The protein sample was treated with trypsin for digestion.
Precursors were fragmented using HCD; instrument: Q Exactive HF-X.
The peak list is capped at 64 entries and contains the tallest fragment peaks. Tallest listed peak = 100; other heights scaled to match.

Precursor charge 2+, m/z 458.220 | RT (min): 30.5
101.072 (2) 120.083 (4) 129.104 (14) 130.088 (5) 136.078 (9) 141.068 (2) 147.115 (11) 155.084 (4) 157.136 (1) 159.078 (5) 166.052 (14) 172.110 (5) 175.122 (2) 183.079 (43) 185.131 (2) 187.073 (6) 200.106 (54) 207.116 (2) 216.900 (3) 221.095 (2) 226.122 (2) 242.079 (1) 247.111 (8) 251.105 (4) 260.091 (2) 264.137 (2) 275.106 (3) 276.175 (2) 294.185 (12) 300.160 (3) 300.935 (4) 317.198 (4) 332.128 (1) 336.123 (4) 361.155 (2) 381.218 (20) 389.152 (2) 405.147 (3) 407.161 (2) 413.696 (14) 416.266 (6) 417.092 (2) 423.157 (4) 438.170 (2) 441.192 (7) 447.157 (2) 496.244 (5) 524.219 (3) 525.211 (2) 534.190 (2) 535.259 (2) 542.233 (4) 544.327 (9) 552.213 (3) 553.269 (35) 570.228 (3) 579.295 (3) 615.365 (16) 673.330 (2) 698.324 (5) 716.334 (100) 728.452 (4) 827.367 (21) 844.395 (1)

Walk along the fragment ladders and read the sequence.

The neutral mass calculated from the precursor m/z 458.220 and charge 2+ is 914.425 Da.

We read the y series from the C-terminus, starting from water plus a proton (19.018):
y1 147.115: +128.097 = K
y2 294.185: +147.070 = F
y3 381.218: +87.033 = S
y4 496.244: +115.026 = D
y5 553.269: +57.025 = G
y6 716.334: +163.065 = Y
y7 844.395: +128.061 = Q
Interval from the last y ion to the full peptide (MH+): 71.04 = A

The sequence assigned to this spectrum is AQYGDSFK, and its computed mass is 914.413 Da.

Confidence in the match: 99%
Explained peaks: Q immonium 101.072; F immonium 120.083; y1-H2O 129.104; y1-NH3 130.088; Y immonium 136.078; y1 147.115; a2 172.110; b2-NH3 183.079; b2 200.106; internal YG 221.095; internal GDS-H2O 242.079; internal GDS 260.091; y2-H2O 276.175; y2 294.185; internal YGD 336.123; y3 381.218; internal GDSF 407.161; y7-H2O++ 413.696; internal YGDS 423.157; y4 496.244; y5-H2O 535.259; y5 553.269; y6-H2O 698.324; y6 716.334; y7-NH3 827.367; y7 844.395
Likely co-fragmented peptide: GEIAQVAAR (2+), giving y1 175.122; b2 187.073; b3 300.160; y3 317.198; y4 416.266; y5 544.327; y6 615.365; y7 728.452